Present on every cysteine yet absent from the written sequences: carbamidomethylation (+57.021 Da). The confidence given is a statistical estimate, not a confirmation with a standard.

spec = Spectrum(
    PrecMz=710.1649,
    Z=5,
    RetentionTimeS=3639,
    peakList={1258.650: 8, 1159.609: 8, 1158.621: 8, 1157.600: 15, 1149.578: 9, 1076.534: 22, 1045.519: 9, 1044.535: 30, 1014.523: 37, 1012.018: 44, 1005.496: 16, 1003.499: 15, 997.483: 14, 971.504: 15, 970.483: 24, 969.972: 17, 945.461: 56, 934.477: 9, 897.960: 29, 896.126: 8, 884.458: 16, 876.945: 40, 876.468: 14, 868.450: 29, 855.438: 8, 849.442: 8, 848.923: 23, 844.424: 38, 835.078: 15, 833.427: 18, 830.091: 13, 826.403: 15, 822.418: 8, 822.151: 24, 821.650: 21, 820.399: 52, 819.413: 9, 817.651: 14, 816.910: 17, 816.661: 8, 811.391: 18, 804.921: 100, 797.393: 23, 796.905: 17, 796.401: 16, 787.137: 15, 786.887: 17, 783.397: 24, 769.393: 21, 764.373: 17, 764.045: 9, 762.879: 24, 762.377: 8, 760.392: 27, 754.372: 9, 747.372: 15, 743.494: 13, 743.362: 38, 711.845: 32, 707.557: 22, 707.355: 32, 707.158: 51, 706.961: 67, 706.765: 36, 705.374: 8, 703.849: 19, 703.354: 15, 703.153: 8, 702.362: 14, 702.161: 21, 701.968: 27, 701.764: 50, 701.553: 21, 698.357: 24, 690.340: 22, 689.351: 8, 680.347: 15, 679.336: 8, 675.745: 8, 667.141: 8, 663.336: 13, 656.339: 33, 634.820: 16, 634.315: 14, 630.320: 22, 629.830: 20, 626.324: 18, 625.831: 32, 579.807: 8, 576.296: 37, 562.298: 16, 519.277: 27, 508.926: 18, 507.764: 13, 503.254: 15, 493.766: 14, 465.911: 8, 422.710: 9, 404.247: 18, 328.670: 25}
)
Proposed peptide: (+43.01)-IQDAHRLHHVSSLAWLDEHTLVTTSHDASVK
Estimated confidence: 0.99
Mass error: +3.3 ppm; Organism: Homo sapiens
Peak identities:
y6^2+: 328.670
y4: 404.247
y8^2+: 422.710
y13^3+: 465.911
b8^2+: 507.764
y14^3+: 508.926
y5: 519.277
b9^2+: 576.296
b10^2+: 625.831
y12^2+: 629.830
y6: 656.339
y13-H2O^2+: 689.351
y13^2+: 698.357
b12-H2O^2+: 703.849
prec-NH3^5+: 706.765
prec-NH3^5+ isotope: 706.961
prec-NH3^5+ 2nd isotope: 707.158
prec-NH3^5+ 3rd isotope: 707.355
y7: 743.362
y14-NH3^2+: 754.372
b13-H2O^2+: 760.392
y14^2+: 762.879
b6: 764.373
b13^2+: 769.393
b14-NH3^2+: 796.401
b14-NH3^2+ isotope: 796.905
b20^3+: 797.393
b14^2+: 804.921
y15-H2O^2+: 811.391
y15^2+: 820.399
y8-H2O: 826.403
b21^3+: 835.078
y8: 844.424
y16^2+: 876.945
b15^2+: 897.960
y9: 945.461
y17^2+: 969.972
b8-NH3: 997.483
b17-NH3^2+: 1003.499
y18^2+: 1005.496
b17^2+: 1012.018
b8: 1014.523
y10: 1044.535
b18^2+: 1076.534
y11: 1157.600
y12: 1258.650

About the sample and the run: The sample originates from Homo sapiens. Peptides were generated by digestion with trypsin. Note that fragmentation was by HCD.